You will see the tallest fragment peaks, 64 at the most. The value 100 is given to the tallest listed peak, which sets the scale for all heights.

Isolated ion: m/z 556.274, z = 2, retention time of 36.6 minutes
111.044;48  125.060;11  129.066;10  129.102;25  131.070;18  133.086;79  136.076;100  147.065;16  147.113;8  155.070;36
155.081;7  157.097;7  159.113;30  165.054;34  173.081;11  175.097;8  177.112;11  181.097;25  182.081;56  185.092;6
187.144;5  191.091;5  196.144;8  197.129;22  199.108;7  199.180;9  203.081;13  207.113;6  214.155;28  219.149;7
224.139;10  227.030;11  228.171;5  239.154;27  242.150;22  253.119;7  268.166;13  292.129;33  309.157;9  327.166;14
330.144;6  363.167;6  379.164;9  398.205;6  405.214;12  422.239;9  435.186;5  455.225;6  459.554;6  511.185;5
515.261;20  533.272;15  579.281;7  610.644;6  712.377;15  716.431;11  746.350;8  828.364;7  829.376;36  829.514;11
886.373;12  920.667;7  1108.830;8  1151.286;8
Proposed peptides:
- QIYQPTQAY: 0.99
Modifications: none; Calculated mass: 1110.5346 Da; Bond coverage: 5 of 8; Measured neutral mass: 1110.533 Da
Annotation:
111.044;48[none]  125.060;11[none]  129.066;10[none]  129.102;25[none]  131.070;18[none]  133.086;79[none]  136.076;100[Imm-Y]  147.065;16[none]  147.113;8[none]  155.070;36[none]
155.081;7[none]  157.097;7[none]  159.113;30[none]  165.054;34[none]  173.081;11[none]  175.097;8[none]  177.112;11[none]  181.097;25[none]  182.081;56[y1]  185.092;6[none]
187.144;5[none]  191.091;5[none]  196.144;8[none]  197.129;22[none]  199.108;7[none]  199.180;9[none]  203.081;13[none]  207.113;6[none]  214.155;28[a2]  219.149;7[none]
224.139;10[b2-H2O]  227.030;11[none]  228.171;5[none]  239.154;27[none]  242.150;22[b2]  253.119;7[y2]  268.166;13[none]  292.129;33[none]  309.157;9[internal-QPT-H2O]  327.166;14[internal-QPT]
330.144;6[none]  363.167;6[y3-H2O]  379.164;9[none]  398.205;6[internal-PTQA]  405.214;12[b3]  422.239;9[none]  435.186;5[none]  455.225;6[internal-QPTQ]  459.554;6[none]  511.185;5[none]
515.261;20[b4-H2O]  533.272;15[b4]  579.281;7[y5]  610.644;6[none]  712.377;15[none]  716.431;11[none]  746.350;8[none]  828.364;7[none]  829.376;36[none]  829.514;11[none]
886.373;12[none]  920.667;7[none]  1108.830;8[none]  1151.286;8[none]

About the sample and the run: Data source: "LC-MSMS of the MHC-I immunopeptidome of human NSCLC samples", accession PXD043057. The sample originates from Homo sapiens. A protease was not used on the sample before the peptides were measured. For these measurements the instrument was orbitrap.